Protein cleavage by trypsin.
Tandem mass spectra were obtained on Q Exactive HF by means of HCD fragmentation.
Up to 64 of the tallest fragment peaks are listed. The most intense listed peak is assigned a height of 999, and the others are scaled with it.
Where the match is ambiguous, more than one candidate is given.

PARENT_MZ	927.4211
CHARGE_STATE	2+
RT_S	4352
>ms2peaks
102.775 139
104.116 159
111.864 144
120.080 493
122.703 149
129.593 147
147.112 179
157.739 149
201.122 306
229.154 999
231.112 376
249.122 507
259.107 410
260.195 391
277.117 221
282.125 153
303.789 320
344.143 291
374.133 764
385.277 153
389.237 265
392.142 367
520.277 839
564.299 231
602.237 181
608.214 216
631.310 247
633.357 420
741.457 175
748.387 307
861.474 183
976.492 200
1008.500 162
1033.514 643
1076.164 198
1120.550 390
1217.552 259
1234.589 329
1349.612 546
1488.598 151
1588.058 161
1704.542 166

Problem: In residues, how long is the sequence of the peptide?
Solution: Residues: 16.

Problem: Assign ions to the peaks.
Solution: 147.112 [y1 +K] | 260.195 [y2 +L] | 389.237 [y3 +E] | 520.277 [y4 +M] | 633.357 [y5 +I] | 748.387 [y6 +D] | 861.474 [y7 +I] | 976.492 [y8 +D] | 1033.514 [y9 +G] | 1120.550 [y10 +S] | 1234.589 [y11 +N] | 1349.612 [y12 +D] | 277.117 [b2 +EF] | 392.142 [b3 +D] | 1217.552 [y11-NH3] | 259.107 [b2-H2O] | 374.133 [b3-H2O] | 602.237 [b5-H2O] | 249.122 [a2] | 344.143 [DLD internal] | 120.080 [imm F]

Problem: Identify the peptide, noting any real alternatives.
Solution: EFDLDNSGDIDIMELK
Match probability: 99%
Alternatives: n/a

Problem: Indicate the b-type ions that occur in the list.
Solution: b2 and b3.

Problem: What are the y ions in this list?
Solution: y1, y2, y3, y4, y5, y6, y7, y8, y9, y10, y11 and y12.

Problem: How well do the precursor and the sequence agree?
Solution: Error in ppm: -6.7 (calculated m/z 927.4273).